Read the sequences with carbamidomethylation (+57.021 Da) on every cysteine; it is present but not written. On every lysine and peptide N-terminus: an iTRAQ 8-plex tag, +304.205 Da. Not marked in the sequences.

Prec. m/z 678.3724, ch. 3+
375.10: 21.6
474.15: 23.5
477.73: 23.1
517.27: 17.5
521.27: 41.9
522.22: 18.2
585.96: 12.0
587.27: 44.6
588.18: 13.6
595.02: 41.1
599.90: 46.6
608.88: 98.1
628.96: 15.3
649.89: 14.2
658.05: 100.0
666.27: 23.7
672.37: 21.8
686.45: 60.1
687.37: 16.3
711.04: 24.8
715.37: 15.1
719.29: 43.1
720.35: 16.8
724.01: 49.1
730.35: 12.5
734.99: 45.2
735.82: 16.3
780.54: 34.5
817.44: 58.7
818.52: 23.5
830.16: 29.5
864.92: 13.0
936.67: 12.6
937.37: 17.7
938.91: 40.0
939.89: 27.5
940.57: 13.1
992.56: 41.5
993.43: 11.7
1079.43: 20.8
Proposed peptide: LVSDGTDSHMVLVSLR (confidence 99%)
Molecular formula: C80[13C]7H149N24[15N]O28S | Explained intensity: 67% | Source protein: Serine hydroxymethyltransferase (SHM2, A7A0W4) | Measured neutral mass: 2032.095 Da | Order not fixed by the main ion series: L1-V2, G5-D7, S14-R16
Marked peaks: 375.10: y3, 474.15: y4, 477.73: y8²⁺, 517.27: b2, 521.27: y9²⁺, 587.27: y5, 588.18: y5 iso1, 599.90: b9-H2O²⁺, 608.88: b9²⁺, 658.05: y12²⁺, 672.37: parent-H2O³⁺, 686.45: y6, 687.37: y6 iso1, 715.37: y13²⁺, 719.29: b4, 720.35: b4 iso1, 724.01: b11²⁺, 780.54: b12²⁺, 817.44: y7, 818.52: y7 iso1, 830.16: b13²⁺, 1079.43: b8

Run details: The origin of the sample is Saccharomyces cerevisiae. Proteins were subjected to digestion with trypsin. Fragmentation used: CID. Low-resolution MS/MS; allow 0.5 m/z on fragment masses.